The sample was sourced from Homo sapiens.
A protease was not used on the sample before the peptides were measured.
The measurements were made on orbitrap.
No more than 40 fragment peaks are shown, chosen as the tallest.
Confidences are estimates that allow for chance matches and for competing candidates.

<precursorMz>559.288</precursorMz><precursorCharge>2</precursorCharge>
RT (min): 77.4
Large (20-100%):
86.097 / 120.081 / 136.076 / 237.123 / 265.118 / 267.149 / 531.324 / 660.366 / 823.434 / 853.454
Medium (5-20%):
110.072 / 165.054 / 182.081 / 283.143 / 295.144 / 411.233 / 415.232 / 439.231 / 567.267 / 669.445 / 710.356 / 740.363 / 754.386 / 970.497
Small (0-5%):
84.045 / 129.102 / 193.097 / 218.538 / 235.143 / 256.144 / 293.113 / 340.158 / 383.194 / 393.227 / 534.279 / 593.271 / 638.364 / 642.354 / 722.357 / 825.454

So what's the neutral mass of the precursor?
Neutral mass: 1116.561 Da; formula: (m/z − 1.00728) × 2.

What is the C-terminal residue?
Leucine or isoleucine (L/I)

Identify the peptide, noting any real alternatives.
FFYEGSRVL
Chance of being right: 0.99
Next best: none close

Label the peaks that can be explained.
823.434 y7 | 120.081 immonium F | 267.149 a2 | 136.076 immonium Y | 531.324 y5 | 660.366 y6 | 86.097 immonium L/I | 265.118 YE-CO internal | 295.144 b2 | 970.497 y8 | 84.045 immonium E-H2O | 293.113 YE internal | 642.354 y6-H2O